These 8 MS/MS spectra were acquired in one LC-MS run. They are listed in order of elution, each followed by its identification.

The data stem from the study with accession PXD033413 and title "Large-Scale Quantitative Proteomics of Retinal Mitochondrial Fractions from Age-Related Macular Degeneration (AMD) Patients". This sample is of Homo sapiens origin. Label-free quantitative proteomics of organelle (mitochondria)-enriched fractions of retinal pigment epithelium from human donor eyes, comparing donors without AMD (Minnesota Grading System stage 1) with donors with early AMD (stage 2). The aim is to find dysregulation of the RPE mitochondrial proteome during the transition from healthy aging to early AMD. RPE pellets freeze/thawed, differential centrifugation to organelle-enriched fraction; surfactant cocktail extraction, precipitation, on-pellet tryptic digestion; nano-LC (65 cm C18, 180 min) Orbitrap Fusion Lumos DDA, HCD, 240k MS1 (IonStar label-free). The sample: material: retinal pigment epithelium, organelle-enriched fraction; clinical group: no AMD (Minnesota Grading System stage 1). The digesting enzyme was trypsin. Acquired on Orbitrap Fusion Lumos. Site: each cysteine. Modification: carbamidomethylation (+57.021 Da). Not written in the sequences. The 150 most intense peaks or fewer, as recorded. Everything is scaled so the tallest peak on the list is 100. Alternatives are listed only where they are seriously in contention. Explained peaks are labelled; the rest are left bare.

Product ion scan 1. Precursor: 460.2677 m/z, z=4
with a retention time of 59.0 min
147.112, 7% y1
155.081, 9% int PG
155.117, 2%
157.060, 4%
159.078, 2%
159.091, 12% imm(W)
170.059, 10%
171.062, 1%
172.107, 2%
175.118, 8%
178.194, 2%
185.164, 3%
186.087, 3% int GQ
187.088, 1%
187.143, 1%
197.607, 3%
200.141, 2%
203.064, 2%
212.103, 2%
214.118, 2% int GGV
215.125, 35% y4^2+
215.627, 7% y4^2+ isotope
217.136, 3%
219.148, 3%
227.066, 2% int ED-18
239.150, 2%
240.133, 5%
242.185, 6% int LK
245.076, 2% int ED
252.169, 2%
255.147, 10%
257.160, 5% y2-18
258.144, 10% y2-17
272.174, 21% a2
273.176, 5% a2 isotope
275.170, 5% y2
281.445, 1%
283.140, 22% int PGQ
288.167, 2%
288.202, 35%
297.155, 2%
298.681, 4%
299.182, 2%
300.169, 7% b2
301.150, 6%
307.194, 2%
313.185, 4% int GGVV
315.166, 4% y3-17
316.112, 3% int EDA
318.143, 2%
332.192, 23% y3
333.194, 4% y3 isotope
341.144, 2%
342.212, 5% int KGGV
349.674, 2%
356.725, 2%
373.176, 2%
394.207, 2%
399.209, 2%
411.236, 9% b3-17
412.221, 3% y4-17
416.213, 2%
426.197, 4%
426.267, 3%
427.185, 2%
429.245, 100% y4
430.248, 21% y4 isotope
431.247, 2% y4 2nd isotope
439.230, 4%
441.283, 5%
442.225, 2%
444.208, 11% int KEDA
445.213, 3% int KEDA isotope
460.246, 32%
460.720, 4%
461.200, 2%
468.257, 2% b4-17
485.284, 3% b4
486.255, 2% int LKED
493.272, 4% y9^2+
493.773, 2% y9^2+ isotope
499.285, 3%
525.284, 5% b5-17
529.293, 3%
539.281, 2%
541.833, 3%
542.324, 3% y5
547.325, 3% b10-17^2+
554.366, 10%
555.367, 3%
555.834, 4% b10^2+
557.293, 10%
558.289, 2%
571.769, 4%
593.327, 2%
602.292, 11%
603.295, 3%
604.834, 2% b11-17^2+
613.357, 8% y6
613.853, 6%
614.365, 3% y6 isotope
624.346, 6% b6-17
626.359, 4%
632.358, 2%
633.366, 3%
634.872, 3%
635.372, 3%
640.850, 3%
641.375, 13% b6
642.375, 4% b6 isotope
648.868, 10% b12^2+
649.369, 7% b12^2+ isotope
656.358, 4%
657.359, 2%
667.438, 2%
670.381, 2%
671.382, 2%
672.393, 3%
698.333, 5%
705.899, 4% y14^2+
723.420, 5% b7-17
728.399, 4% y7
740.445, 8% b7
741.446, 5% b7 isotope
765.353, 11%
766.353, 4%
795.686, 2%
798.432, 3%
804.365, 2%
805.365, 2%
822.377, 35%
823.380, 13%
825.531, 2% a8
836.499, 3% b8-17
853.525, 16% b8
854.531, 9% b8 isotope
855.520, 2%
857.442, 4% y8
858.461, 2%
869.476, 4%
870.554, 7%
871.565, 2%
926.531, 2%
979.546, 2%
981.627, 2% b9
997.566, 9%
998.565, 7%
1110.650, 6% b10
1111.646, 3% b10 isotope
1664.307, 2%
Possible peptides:
  WLKGGVVLKEDALPGQK - 0.99
Matched intensity: 55%; Species: Homo sapiens; Residues whose order the peaks leave open: W1-L2, G5-V6

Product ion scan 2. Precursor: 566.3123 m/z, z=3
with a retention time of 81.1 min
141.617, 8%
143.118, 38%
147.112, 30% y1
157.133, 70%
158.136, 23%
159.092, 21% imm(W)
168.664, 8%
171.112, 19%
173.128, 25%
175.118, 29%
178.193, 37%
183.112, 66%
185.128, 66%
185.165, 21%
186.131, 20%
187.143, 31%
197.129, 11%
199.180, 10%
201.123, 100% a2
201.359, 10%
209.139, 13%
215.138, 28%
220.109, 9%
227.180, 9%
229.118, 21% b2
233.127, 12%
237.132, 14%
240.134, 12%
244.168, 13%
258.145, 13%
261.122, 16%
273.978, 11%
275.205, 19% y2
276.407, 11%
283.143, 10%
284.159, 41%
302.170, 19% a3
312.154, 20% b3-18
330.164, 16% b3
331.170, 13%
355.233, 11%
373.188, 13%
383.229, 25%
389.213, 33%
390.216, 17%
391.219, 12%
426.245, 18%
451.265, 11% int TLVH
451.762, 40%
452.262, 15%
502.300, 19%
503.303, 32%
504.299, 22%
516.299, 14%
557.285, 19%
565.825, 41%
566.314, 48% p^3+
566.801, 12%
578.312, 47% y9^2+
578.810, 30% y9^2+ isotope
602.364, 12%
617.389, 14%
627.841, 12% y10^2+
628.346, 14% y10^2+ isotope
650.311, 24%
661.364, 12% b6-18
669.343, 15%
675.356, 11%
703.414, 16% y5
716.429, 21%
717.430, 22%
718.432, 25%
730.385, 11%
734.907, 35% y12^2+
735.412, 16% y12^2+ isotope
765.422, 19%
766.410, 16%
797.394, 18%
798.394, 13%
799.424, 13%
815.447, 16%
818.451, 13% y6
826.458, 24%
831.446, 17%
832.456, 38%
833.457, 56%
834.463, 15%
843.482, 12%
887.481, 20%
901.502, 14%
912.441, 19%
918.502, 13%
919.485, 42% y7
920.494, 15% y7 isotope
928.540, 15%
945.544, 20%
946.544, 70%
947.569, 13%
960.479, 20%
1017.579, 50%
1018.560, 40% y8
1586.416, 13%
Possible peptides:
  EVTLVHVTDWIEKK - 0.99
Matched intensity: 26%; Species: Homo sapiens; Residues whose order the peaks leave open: E1-V2, W10-E12

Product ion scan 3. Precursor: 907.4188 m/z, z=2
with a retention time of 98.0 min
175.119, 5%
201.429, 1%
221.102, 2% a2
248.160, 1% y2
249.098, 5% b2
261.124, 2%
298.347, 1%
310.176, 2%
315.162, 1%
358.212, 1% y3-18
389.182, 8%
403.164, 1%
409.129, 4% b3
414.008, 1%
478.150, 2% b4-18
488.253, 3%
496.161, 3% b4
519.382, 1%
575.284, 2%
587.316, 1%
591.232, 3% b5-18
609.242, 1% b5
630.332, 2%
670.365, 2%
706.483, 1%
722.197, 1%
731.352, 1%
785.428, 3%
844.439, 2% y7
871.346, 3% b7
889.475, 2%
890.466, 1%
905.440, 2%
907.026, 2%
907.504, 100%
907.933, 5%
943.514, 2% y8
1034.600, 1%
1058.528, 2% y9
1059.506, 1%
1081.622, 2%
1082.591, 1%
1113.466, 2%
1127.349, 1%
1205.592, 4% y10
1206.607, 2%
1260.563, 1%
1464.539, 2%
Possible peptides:
  [-17.0265]-QHCSLFDVSHMLQTK - 0.99
Matched intensity: 17%; Species: Homo sapiens; Residues whose order the peaks leave open: Q1-H2, S9-Q13, T14-K15

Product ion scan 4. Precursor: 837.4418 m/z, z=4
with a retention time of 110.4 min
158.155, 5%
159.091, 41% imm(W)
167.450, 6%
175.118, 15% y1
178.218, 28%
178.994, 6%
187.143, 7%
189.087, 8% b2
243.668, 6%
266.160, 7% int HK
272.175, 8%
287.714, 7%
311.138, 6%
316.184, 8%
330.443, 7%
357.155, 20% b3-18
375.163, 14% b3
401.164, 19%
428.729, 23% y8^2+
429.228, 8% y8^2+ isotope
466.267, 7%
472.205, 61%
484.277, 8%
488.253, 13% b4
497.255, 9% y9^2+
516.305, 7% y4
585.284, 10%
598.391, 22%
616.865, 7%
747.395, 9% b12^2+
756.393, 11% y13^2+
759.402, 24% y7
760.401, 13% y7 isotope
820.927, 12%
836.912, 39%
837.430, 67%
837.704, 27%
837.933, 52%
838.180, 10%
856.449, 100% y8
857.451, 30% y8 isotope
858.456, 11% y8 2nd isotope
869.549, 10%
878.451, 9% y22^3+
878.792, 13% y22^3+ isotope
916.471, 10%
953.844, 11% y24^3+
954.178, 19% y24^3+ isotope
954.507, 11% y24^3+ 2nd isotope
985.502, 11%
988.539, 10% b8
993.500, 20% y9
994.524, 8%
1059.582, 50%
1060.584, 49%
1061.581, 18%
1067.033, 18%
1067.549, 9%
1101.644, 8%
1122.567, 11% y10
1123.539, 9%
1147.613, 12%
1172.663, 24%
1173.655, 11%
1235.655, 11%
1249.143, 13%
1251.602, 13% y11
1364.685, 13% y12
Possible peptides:
  STWLILHHKVYDLTKFLEEHPGGEEVLR - 0.99
Matched intensity: 41%; Species: Homo sapiens; Residues whose order the peaks leave open: S1-T2, K9-D12, L13-K15, G22-E24, E25-L27

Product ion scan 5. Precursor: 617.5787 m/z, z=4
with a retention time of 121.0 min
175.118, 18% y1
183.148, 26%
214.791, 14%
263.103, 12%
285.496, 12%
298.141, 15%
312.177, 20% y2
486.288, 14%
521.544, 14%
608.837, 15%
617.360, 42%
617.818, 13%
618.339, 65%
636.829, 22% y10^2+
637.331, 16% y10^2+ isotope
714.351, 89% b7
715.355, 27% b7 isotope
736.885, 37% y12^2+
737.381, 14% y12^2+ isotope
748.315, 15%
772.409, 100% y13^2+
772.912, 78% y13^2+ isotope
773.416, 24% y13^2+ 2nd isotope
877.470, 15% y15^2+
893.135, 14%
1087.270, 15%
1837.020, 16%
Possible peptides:
  GRPTSTNPIASIFAWTRGLEHR - 0.90
Matched intensity: 60%; Species: Homo sapiens; Residues whose order the peaks leave open: G1-N7, P8-I9, S11-I12, F13-E20

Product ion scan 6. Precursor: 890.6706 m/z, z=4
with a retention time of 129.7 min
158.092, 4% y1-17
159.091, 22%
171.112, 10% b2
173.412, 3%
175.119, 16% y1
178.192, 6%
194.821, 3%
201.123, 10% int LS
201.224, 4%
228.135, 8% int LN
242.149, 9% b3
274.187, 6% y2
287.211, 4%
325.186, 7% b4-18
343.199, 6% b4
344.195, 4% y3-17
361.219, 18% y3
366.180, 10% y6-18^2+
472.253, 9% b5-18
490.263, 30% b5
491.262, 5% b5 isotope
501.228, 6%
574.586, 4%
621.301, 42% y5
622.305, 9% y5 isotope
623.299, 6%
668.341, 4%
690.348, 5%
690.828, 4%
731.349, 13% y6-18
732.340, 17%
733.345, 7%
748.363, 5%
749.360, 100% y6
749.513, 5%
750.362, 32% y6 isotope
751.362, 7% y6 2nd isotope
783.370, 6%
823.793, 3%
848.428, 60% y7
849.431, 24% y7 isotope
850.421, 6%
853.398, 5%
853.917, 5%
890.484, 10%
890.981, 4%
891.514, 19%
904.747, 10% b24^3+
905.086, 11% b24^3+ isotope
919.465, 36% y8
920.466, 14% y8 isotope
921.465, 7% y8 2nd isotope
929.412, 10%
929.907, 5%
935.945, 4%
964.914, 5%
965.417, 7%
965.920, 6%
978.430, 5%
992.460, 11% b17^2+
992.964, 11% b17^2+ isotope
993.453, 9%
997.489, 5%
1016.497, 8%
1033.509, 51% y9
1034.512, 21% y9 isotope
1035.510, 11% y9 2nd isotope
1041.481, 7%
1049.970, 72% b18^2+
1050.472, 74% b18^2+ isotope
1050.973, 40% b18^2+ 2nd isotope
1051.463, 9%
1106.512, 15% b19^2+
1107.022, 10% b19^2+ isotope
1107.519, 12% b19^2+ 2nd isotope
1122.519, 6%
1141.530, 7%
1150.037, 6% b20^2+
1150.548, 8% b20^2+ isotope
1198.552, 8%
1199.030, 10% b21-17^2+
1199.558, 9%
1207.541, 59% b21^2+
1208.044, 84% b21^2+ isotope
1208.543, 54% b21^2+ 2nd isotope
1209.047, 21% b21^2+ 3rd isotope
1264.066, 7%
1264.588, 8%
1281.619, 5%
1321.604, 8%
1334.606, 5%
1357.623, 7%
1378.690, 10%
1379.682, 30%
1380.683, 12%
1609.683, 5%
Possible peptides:
  GLATFCLDKDALRDEYDDLSDLNAVQMESVR - 0.98
Matched intensity: 75%; Species: Homo sapiens; Residues whose order the peaks leave open: G1-L2, C6-D17, M27-E28

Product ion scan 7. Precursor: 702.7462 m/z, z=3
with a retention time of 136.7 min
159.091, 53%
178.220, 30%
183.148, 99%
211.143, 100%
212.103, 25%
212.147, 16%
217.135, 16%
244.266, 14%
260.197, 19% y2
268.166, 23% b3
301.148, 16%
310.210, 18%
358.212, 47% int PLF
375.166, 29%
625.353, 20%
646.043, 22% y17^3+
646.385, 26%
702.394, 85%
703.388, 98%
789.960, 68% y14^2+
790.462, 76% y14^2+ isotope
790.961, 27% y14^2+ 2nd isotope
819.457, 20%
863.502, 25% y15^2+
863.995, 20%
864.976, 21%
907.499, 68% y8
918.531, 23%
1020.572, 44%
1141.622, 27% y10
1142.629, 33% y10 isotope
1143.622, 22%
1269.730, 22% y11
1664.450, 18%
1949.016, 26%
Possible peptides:
  GLPLFPLVKPHINFMAAKL - 0.90
Matched intensity: 35%; Species: Homo sapiens; Residues whose order the peaks leave open: G1-L2, P6-V8, P10-H11, I12-A17, K18-L19

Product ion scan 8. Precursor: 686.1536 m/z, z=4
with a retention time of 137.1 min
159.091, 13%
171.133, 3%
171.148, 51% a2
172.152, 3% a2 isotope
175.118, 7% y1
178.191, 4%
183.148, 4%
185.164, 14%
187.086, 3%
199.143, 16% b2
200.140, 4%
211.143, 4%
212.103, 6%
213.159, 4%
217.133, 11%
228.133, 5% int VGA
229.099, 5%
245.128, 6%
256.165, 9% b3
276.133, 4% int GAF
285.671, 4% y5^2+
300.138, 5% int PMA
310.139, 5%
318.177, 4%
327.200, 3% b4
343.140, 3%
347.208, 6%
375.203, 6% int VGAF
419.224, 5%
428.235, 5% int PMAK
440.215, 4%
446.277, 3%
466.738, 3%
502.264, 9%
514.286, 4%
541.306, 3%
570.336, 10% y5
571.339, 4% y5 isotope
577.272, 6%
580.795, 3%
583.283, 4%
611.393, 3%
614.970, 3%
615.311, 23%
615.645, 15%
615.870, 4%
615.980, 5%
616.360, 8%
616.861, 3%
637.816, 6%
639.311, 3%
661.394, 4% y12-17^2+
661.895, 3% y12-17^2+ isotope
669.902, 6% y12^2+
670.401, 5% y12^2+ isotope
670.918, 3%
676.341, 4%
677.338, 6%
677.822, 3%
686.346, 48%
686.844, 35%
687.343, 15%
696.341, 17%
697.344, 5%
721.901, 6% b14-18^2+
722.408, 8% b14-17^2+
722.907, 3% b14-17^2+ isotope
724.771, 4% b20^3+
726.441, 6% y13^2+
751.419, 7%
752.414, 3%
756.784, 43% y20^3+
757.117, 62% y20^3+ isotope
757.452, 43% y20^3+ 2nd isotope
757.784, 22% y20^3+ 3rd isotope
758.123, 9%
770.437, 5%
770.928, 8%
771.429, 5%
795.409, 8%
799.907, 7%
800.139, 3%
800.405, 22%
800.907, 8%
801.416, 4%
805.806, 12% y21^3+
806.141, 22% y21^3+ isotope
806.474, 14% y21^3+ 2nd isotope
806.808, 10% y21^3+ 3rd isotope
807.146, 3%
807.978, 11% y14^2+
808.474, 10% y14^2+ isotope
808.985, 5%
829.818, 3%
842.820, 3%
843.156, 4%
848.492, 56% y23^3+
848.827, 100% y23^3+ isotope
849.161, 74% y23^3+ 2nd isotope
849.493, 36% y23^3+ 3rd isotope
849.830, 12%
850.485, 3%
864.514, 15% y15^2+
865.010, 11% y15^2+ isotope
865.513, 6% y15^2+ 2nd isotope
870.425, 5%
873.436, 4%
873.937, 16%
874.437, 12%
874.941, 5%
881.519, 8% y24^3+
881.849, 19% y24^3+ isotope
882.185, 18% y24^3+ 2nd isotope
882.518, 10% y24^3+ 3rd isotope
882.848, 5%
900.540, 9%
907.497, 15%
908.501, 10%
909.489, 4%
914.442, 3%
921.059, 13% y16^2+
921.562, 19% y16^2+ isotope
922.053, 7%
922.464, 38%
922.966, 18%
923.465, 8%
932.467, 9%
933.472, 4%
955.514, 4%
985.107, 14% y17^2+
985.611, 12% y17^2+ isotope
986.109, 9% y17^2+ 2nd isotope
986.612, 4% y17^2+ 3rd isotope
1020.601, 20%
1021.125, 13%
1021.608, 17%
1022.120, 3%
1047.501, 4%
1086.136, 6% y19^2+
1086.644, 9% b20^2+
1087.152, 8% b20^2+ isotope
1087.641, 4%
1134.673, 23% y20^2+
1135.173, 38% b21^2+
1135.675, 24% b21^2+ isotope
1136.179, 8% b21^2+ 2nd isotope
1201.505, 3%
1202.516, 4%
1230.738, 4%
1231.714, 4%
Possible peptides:
  VVGAFPMAKLLYLGIRQVSKPLANR - 0.99
Matched intensity: 57%; Species: Homo sapiens; Residues whose order the peaks leave open: M7-A8, G14-K20, L22-N24